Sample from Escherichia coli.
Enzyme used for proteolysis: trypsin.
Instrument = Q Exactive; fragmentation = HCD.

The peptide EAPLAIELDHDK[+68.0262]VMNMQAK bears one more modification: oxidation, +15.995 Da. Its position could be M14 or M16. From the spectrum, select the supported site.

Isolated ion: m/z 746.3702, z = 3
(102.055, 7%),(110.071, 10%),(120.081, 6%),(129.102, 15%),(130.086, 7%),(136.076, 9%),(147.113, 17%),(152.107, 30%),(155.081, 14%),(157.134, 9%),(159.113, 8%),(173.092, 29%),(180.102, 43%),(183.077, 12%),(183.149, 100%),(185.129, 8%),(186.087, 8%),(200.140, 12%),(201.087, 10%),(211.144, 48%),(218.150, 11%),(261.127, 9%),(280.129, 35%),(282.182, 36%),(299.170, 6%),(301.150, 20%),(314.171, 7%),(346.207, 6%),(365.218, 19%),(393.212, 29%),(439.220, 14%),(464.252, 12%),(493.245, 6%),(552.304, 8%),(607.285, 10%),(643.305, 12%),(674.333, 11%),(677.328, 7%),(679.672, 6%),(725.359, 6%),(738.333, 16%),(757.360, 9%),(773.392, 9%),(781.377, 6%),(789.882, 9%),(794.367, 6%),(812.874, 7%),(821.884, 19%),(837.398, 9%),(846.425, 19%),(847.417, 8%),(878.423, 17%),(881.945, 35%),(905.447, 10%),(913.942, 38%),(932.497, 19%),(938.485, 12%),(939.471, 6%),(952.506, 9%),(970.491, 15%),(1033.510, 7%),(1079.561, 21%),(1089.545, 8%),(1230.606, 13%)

EAPLAIELDHDK[+68.0262]VMNM[+15.9949]QAK, modified at M16. Looking at y4 at 493.245 and y5 at 607.285, the match is with M16, not with M14.

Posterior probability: 99%
Ion assignments: 102.055 a1, 110.071 H immonium, 129.102 y1-H2O, 130.086 y1-NH3, 147.113 y1, 173.092 a2, 183.077 b2-H2O, 200.140 y2-H2O, 201.087 b2, 218.150 y2, 280.129 b3-H2O, 282.182 internal APL, 314.171 internal AIE, 346.207 y3, 393.212 b4-H2O, 464.252 b5-H2O, 493.245 y4, 607.285 y5, 643.305 y10++, 674.333 y6-CH4SO, 679.672 y17+++, 725.359 y12-CH4SO++, 738.333 y6, 757.360 y12++, 773.392 y7-CH4SO, 789.882 y13-CH4SO++, 812.874 y13-H2O++, 821.884 y13++, 837.398 y7, 846.425 y14-CH4SO++, 878.423 y14++, 881.945 y15-CH4SO++, 913.942 y15++, 938.485 y16-CH4SO++, 952.506 b9, 970.491 y16++, 1033.510 y8, 1089.545 b10